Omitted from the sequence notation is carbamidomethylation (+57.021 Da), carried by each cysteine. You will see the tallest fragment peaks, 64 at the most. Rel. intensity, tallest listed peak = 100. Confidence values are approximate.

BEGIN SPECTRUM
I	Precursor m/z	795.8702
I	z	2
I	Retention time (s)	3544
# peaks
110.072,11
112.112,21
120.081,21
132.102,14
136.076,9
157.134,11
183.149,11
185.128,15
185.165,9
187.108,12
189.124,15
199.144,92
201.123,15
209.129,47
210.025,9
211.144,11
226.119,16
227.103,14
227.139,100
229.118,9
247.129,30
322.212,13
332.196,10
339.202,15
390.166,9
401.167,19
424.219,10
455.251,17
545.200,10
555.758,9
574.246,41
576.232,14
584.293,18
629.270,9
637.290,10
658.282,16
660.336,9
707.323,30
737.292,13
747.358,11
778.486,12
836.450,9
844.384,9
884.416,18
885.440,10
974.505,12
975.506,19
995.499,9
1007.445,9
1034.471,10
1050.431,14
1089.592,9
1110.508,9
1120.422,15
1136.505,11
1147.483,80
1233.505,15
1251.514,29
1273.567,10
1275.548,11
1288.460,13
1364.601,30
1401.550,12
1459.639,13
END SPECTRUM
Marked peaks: 132.10 = y1, 247.13 = y2, 707.32 = y6, 844.38 = y7, 1007.45 = y8, 1251.51 = y10, 1364.60 = y11, 227.14 = b2, 455.25 = b4, 584.29 = b5, 747.36 = b6, 884.42 = b7, 1110.51 = b9, 555.76 = b9^2, 1273.57 = b10, 637.29 = b10^2, 1459.64 = b12, 229.12 = y2-18, 1233.51 = y10-18, 209.13 = b2-18, 322.21 = b3-18, 112.11 = a1, 199.14 = a2, 201.12 = int. SL, 227.10 = int. PE, 390.17 = int. PEY, 545.20 = int. DEYH, 576.23 = int. PEYAD, 110.07 = immonium H, 136.08 = immonium Y
Best match: (+26)-ISLDEYHPEYADL (prob. 0.85)
Backbone bonds with an ion: 10 of 12; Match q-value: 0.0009; Protein: Alpha-1,4 glucan phosphorylase (glgP, P73546); Measured neutral mass: 1589.726 Da

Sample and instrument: Derived from Synechocystis sp. PCC 6803 substr. GT-I. For digestion, trypsin was used. Measured on Q Exactive HF (HCD).